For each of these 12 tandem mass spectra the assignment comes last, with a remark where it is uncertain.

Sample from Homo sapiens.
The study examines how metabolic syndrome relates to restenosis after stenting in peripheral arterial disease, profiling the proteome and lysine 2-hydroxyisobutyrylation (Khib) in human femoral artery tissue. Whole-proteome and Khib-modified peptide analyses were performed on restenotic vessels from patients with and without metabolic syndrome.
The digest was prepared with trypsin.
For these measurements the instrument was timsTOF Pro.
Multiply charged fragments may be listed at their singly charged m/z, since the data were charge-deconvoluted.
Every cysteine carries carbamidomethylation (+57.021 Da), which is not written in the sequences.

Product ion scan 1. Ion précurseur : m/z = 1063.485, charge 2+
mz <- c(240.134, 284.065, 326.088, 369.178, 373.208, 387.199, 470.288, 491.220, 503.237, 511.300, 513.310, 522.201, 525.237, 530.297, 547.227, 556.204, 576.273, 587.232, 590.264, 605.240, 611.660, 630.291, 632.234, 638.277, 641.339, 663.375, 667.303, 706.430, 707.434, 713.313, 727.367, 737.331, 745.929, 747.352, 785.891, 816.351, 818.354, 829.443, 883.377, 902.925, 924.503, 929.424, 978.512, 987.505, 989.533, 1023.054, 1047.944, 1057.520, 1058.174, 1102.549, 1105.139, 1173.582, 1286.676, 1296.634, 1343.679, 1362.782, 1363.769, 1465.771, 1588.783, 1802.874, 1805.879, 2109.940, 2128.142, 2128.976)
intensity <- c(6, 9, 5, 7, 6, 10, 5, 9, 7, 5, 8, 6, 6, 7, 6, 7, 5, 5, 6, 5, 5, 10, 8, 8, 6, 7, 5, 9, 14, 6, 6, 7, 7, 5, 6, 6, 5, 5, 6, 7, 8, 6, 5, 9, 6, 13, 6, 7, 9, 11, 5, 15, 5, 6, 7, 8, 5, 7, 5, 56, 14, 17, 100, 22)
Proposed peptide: YCPTTCGIADFLSTYQTK 0.90
Intensity explained: 20%; Protein match: Fibrinogen gamma chain (FGG, P02679); Cleavage: one end was not made by the enzyme; Residues whose order the peaks leave open: Y1-C2, P3-T4, T5-C6, F11-L12, S13-K18
Interpreted peaks: 522.201 = b4; 605.240 = b5-18; 727.367 = y6; 987.505 = y8; 1102.549 = y9; 1173.582 = y10; 1286.676 = y11; 1343.679 = y12; 1802.874 = y16

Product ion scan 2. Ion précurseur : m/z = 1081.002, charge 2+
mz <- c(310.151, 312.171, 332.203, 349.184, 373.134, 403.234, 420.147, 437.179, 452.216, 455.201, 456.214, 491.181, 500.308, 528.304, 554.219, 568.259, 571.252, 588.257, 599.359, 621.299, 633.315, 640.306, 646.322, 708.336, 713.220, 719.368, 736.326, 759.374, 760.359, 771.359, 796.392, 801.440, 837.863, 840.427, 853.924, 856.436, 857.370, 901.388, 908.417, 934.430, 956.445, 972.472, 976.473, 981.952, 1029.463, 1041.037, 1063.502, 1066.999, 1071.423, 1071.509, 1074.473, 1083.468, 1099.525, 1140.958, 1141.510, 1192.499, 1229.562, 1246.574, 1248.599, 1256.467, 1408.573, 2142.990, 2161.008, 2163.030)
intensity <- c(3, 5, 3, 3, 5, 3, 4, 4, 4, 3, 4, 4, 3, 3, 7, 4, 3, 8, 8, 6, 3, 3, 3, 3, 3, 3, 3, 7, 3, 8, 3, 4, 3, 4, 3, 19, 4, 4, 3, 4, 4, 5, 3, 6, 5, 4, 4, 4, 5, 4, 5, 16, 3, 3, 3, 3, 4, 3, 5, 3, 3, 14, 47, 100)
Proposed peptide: LSQQQADGSFQDPCPVLDR 0.85
Intensity explained: 24%; Protein match: Complement C4-A (C4A, P0C0L4); Cleavage: one end was not made by the enzyme; Residues whose order the peaks leave open: L1-D7, G8-S9, Q11-D12, P15-V16, L17-R19
Interpreted peaks: 403.234 = y3; 599.359 = y5; 759.374 = y6; 771.359 = b7; 856.436 = y7; 908.417 = y16-17^2+; 1099.525 = y9; 1229.562 = y10-17; 1246.574 = y10; 2161.008 = precursor

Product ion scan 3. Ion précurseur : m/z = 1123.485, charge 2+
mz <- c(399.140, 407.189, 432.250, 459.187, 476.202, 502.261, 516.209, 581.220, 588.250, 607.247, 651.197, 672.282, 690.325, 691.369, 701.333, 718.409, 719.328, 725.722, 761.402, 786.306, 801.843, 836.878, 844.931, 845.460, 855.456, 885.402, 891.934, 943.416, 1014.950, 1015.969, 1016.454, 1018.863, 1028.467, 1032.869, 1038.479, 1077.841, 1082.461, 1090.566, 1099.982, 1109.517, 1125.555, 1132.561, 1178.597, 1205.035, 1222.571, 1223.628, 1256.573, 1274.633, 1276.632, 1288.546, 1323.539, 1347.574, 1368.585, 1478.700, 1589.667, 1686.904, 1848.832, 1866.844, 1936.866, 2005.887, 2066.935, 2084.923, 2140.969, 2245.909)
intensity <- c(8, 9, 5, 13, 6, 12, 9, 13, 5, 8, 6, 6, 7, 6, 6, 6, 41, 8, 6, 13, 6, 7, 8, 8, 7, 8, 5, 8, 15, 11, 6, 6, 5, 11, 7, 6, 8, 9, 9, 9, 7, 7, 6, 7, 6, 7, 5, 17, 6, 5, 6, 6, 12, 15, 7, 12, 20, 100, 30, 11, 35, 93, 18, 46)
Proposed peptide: CFNAIGSFHCGCEPGYQLK as its M+1 isotope 0.55
Interpreted peaks: 588.250 = b5-18; 1016.454 = b9-18; 2066.935 = y18-18; 2084.923 = y18

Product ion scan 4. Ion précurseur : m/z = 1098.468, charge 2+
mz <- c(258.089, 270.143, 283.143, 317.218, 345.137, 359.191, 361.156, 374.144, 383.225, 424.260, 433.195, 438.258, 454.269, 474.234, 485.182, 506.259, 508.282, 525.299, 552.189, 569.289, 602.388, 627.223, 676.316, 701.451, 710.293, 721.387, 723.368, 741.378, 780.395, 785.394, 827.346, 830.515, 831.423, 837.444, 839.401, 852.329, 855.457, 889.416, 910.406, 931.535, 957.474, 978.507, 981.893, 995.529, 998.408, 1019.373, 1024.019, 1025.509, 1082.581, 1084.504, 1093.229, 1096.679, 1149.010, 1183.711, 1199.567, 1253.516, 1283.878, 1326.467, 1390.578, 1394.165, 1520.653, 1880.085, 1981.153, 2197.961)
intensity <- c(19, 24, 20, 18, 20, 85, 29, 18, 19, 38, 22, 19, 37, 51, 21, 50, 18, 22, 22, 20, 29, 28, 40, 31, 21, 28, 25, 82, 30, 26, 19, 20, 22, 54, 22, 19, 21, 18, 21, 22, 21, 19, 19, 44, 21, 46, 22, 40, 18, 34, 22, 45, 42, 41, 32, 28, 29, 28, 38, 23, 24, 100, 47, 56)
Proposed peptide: LSCIAMMCNEFFEGFPDK 0.70
Interpreted peaks: 359.191 = y3; 361.156 = b3; 474.234 = b4; 506.259 = y4; 676.316 = b6; 839.401 = y7; 998.408 = y16^2+

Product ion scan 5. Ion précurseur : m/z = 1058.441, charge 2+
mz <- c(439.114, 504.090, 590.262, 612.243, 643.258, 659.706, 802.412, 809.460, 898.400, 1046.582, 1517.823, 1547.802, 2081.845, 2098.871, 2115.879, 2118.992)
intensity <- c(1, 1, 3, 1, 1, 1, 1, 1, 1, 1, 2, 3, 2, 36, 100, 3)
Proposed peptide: QQCKDIDECDIVPDACK + a sodium ion in place of a proton (+21.982 Da) (site open) 0.40
Interpreted peaks: 590.262 = y5; 643.258 = b5-17; 802.412 = y7; 2115.879 = precursor

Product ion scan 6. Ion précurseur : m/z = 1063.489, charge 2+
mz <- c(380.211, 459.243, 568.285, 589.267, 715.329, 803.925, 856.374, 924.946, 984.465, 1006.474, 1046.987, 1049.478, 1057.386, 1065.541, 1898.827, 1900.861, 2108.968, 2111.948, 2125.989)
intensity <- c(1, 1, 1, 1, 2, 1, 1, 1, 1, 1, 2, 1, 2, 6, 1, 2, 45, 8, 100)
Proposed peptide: QVKDN[Deamidated]ENVVN[Deamidated]EYSSELEK 0.30; alternatively QVKDN[Deamidated]EN[Deamidated]VVNEYSSELEK 0.20
The doubt is over which residue is modified.
Interpreted peaks, taking the likeliest candidate: 715.329 = b6; 984.465 = y8; 1898.827 = y16; 2125.989 = precursor

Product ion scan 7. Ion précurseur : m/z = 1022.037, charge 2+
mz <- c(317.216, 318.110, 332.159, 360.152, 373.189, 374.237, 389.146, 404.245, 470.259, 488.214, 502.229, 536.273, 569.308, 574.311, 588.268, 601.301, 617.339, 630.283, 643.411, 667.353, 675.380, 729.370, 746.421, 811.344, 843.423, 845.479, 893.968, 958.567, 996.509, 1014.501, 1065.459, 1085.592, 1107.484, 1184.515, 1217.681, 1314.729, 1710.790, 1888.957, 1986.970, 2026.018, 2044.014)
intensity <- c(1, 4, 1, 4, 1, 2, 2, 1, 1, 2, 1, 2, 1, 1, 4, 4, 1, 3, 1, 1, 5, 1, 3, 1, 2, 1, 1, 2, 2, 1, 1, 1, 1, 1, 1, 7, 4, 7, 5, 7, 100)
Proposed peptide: VAMAN[Deamidated]IQPQMLVAGATSIAR 0.90
Intensity explained: 14%; Protein match: Vinculin (VCL, P18206); Residues whose order the peaks leave open: V1-A4, Q9-M10, G14-R20
Interpreted peaks: 373.189 = b4; 488.214 = b5; 601.301 = b6; 675.380 = y7; 729.370 = b7; 746.421 = y8; 845.479 = y9; 958.567 = y10; 1217.681 = y12; 1314.729 = y13

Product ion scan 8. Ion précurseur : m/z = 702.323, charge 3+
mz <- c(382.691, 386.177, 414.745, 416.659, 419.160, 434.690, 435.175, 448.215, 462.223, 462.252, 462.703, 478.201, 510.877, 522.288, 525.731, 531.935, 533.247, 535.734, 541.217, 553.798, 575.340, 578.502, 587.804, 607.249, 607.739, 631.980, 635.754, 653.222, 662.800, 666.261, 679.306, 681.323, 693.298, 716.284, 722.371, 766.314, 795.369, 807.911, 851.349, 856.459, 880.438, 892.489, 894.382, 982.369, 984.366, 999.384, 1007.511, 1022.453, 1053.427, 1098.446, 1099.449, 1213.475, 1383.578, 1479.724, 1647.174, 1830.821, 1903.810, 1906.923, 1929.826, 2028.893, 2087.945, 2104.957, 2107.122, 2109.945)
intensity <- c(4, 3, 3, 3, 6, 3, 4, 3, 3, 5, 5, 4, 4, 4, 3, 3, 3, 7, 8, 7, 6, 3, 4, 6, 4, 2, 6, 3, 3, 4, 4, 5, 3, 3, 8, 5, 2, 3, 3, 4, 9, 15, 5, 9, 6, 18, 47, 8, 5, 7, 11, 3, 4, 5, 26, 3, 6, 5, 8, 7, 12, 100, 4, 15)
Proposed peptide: DDKHEQDMVN[Deamidated]GIM[Oxidation]LSVEK 0.90
Intensity explained: 51%; Protein match: Apolipoprotein B-100 (APOB, P04114); Residues whose order the peaks leave open: D1-M8, S15-K18
Interpreted peaks: 462.252 = y4; 478.201 = b4-18; 541.217 = b9-17^2+; 553.798 = y10^2+; 575.340 = y5; 607.249 = b10^2+; 635.754 = b11^2+; 722.371 = y6; 892.489 = y8; 982.369 = b8-17; 999.384 = b8; 1007.511 = y9; 1098.446 = b9; 1213.475 = b10; 1383.578 = b12; 2104.957 = precursor

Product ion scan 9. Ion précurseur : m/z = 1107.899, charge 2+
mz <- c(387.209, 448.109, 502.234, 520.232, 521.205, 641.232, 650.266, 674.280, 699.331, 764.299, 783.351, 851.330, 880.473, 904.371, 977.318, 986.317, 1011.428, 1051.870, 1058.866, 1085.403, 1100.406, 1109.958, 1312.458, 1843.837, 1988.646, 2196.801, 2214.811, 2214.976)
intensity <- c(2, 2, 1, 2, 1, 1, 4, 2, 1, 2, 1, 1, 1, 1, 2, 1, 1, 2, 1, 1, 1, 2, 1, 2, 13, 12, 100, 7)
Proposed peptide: LLCN[Deamidated]GDNDCGDQ[Deamidated]SDEANCR 0.85; alternatively LLCN[Deamidated]GDN[Deamidated]DCGDQSDEANCR 0.05
The doubt is over which residue is modified.
Intensity explained: 74%; Protein match: Complement component C8 beta chain (C8B, P07358); Residues whose order the peaks leave open: G5-D6, N7-D8, C9-Q12, D14-E15, A16-R19
Interpreted peaks, taking the likeliest candidate: 387.209 = b3; 502.234 = b4; 520.232 = y4; 674.280 = b6; 764.299 = y6; 851.330 = y7; 986.317 = y17-17^2+; 1312.458 = y11; 1988.646 = y17; 2214.811 = precursor

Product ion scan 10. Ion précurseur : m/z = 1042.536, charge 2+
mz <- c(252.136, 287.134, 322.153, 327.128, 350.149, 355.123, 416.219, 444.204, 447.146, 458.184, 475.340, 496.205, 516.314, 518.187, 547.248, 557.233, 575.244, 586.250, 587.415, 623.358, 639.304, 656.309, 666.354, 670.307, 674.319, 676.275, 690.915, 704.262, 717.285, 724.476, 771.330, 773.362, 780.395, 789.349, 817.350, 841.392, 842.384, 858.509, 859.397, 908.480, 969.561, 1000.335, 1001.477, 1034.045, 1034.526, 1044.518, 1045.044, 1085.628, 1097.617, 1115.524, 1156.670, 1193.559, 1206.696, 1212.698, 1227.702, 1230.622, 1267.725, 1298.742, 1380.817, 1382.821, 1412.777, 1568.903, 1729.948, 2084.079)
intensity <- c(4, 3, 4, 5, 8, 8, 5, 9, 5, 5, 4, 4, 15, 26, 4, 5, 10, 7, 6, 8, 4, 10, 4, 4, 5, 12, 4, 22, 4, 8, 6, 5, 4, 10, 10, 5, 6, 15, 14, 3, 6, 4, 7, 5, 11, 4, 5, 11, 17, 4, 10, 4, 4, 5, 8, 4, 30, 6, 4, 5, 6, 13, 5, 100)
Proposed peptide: AD[Dehydrated]GEYWLGLQNMHLLTLK 0.25; alternatively ADGE[Dehydrated]YWLGLQNMHLLTLK 0.15
The doubt is over which residue is modified.
Interpreted peaks, taking the likeliest candidate: 327.128 = a4; 355.123 = b4; 518.187 = b5; 587.415 = y5; 676.275 = a6; 690.915 = y12^2+; 704.262 = b6; 724.476 = y6; 817.350 = b7; 969.561 = y8; 1097.617 = y9; 1115.524 = b10; 1267.725 = y11; 1380.817 = y12; 1729.948 = y14; 2084.079 = precursor

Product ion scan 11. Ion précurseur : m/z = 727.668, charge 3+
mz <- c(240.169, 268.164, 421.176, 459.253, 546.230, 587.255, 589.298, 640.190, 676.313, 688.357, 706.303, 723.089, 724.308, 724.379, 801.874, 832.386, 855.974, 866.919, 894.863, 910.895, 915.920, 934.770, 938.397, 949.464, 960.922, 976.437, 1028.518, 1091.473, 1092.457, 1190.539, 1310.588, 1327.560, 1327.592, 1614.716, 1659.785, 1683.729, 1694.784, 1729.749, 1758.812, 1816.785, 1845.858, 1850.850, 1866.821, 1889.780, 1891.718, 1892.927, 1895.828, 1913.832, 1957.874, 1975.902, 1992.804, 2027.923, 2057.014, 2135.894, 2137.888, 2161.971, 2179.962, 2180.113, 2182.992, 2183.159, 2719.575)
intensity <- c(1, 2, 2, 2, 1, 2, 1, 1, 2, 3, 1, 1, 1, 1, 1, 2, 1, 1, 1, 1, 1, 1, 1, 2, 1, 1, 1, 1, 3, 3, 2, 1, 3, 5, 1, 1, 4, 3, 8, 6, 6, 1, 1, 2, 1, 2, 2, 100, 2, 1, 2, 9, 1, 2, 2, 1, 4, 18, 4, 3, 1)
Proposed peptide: GPLPSN[Deamidated]GVMHVDECVEFHR 0.95
Intensity explained: 56%; Protein match: Cytoplasmic FMR1-interacting protein 1 (CYFIP1, Q7L576); Residues whose order the peaks leave open: G1-P2, G7-M9, E13-E16, F17-R19
Interpreted peaks: 240.169 = a3; 268.164 = b3; 459.253 = y3; 546.230 = y8^2+; 587.255 = y9-17^2+; 676.313 = y17^3+; 976.437 = y7; 1091.473 = y8; 1190.539 = y9; 1310.588 = y10-17; 1327.592 = y10; 1614.716 = y13; 1729.749 = y14; 1816.785 = y15; 1895.828 = y16-18; 1913.832 = y16

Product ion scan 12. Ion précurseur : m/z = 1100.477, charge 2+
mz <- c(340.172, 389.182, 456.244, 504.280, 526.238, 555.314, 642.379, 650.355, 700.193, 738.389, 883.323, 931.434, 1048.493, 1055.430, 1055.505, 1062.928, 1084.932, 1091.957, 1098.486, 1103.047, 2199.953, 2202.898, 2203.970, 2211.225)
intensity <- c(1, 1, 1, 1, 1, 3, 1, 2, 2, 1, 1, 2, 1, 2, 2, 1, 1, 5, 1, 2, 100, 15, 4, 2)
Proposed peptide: FFGHGAEDSLADQAANEWGR with a sodium ion in place of a proton (+21.982 Da); the site is not settled 0.40
Interpreted peaks: 883.323 = b8; 931.434 = y8; 1091.957 = precursor-17^2+; 2199.953 = precursor